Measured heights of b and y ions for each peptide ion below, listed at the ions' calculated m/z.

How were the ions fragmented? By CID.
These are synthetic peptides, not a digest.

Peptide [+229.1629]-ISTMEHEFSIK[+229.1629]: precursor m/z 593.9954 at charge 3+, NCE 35
376.276, 220 = y1 / 464.742, 519 = b6++ / 489.360, 160 = y2
495.285, 110 = y6++ / 529.263, 999 = b7++ / 531.334, 20 = b3
576.392, 330 = y3 / 602.797, 160 = b8++ / 646.313, 140 = b9++
662.374, 50 = b4 / 719.366, 10 = y10++ / 723.460, 500 = y4
791.417, 280 = b5 / 852.503, 140 = y5 / 928.476, 40 = b6

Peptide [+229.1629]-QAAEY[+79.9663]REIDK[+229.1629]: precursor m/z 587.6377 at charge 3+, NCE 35
358.229, 180 = b1 / 367.218, 10 = y4++ / 376.276, 679 = y1
429.266, 120 = b2 / 445.269, 40 = y5++ / 491.303, 300 = y2
500.303, 200 = b3 / 514.742, 170 = b6++ / 566.784, 999 = y6++
579.263, 200 = b7++ / 604.387, 140 = y3 / 629.346, 649 = b4
631.305, 60 = y7++ / 635.805, 160 = b8++ / 666.824, 160 = y8++
693.319, 869 = b9++ / 702.342, 500 = y9++ / 733.429, 110 = y4
872.375, 40 = b5 / 889.530, 20 = y5 / 1028.476, 20 = b6

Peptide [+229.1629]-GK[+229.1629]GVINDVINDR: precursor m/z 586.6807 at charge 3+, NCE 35
175.119, 40 = y1 / 308.674, 20 = y5++ / 322.728, 10 = b2++
351.239, 30 = b3++ / 400.773, 110 = b4++ / 404.189, 10 = y3
457.315, 80 = b5++ / 514.337, 90 = b6++ / 517.273, 30 = y4
571.850, 999 = b7++ / 616.341, 280 = y5 / 621.385, 180 = b8++
677.927, 80 = b9++ / 731.368, 30 = y6 / 734.948, 50 = b10++
736.425, 20 = y11++ / 792.461, 350 = b11++ / 800.539, 240 = b4
845.411, 50 = y7 / 913.624, 10 = b5 / 958.495, 30 = y8

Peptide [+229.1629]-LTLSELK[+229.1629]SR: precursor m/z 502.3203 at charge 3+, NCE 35
175.119, 64 = y1 / 262.151, 38 = y2 / 310.208, 26 = y3++
343.254, 128 = b1 / 366.750, 999 = y4++ / 431.271, 26 = y5++
444.302, 141 = b2 / 474.787, 38 = y6++ / 531.329, 102 = y7++
557.386, 166 = b3 / 581.853, 256 = y8++ / 619.409, 26 = y3
622.405, 371 = b7++ / 644.418, 179 = b4 / 665.921, 602 = b8++
732.493, 26 = y4 / 773.461, 384 = b5 / 861.536, 13 = y5
886.545, 38 = b6 / 948.568, 38 = y6 / 1162.699, 13 = y8

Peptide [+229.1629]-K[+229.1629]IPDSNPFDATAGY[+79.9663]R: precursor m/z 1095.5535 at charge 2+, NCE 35
475.170, 30 = y3 / 546.207, 40 = y4 / 587.428, 450 = b1
605.863, 10 = b7++ / 639.761, 50 = y11++ / 647.255, 50 = y5
679.398, 10 = b8++ / 700.512, 639 = b2 / 718.292, 639 = y6
736.911, 40 = b9++ / 772.430, 60 = b10++ / 797.565, 10 = b3
833.319, 40 = y7 / 858.472, 20 = b12++ / 886.983, 30 = b13++
912.592, 999 = b4 / 980.387, 30 = y8 / 999.624, 60 = b5
1008.498, 60 = b14++ / 1077.440, 330 = y9 / 1113.667, 170 = b6
1191.483, 30 = y10 / 1278.515, 689 = y11 / 1357.788, 30 = b8
1393.542, 130 = y12 / 1472.815, 659 = b9 / 1490.595, 330 = y13
1543.852, 30 = b10 / 1603.679, 70 = y14 / 1644.900, 10 = b11
1715.937, 20 = b12

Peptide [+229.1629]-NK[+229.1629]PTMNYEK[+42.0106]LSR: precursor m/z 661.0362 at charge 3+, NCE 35
262.151, 30 = y2 / 337.695, 370 = y5++ / 344.213, 140 = b1
351.239, 360 = b2++ / 375.235, 40 = y3 / 399.766, 30 = b3++
450.289, 190 = b4++ / 476.248, 10 = y7++ / 515.810, 150 = b5++
541.769, 20 = y8++ / 545.341, 420 = y4 / 572.831, 579 = b6++
592.292, 60 = y9++ / 640.819, 270 = y10++ / 654.363, 90 = b7++
674.383, 150 = y5 / 701.471, 90 = b2 / 718.884, 829 = b8++
803.937, 999 = b9++ / 819.448, 390 = y11++ / 837.446, 170 = y6
860.479, 290 = b10++ / 899.571, 20 = b4 / 903.995, 410 = b11++
951.489, 210 = y7 / 1030.612, 30 = b5 / 1082.530, 100 = y8
1144.655, 20 = b6 / 1183.578, 40 = y9 / 1280.630, 400 = y10
1307.718, 20 = b7 / 1436.761, 30 = b8

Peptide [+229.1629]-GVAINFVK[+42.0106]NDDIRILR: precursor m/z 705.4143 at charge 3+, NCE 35
279.198, 20 = y4++ / 287.192, 40 = b1 / 288.203, 40 = y2
335.740, 999 = y5++ / 386.260, 50 = b2 / 393.253, 200 = y6++
401.287, 90 = y3 / 450.767, 10 = y7++ / 457.297, 120 = b3
507.788, 30 = y8++ / 550.837, 20 = b8++ / 570.381, 100 = b4
592.841, 60 = y9++ / 642.375, 70 = y10++ / 665.372, 10 = b10++
670.472, 70 = y5 / 684.424, 470 = b5 / 715.909, 20 = y11++
772.931, 20 = y12++ / 785.499, 50 = y6 / 829.473, 60 = y13++
831.493, 190 = b6 / 857.478, 180 = b13++ / 864.991, 130 = y14++
900.526, 40 = y7 / 914.020, 130 = b14++ / 914.526, 230 = y15++
930.561, 140 = b7 / 970.562, 599 = b15++ / 1014.569, 20 = y8
1100.667, 40 = b8 / 1184.675, 20 = y9 / 1214.709, 10 = b9
1329.736, 100 = b10 / 1444.763, 260 = b11

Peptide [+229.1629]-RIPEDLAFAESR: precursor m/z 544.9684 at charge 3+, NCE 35
175.119, 10 = y1 / 193.639, 10 = b1++ / 262.151, 310 = y2
363.229, 70 = b4++ / 386.271, 20 = b1 / 391.194, 20 = y3
420.742, 919 = b5++ / 454.727, 10 = y8++ / 462.231, 60 = y4
477.285, 80 = b6++ / 499.355, 60 = b2 / 512.803, 170 = b7++
519.249, 20 = y9++ / 586.337, 180 = b8++ / 609.299, 110 = y5
621.856, 150 = b9++ / 624.317, 10 = y11++ / 680.336, 70 = y6
686.377, 999 = b10++ / 729.893, 40 = b11++ / 793.420, 250 = y7
840.478, 20 = b5 / 908.447, 30 = y8 / 1024.599, 20 = b7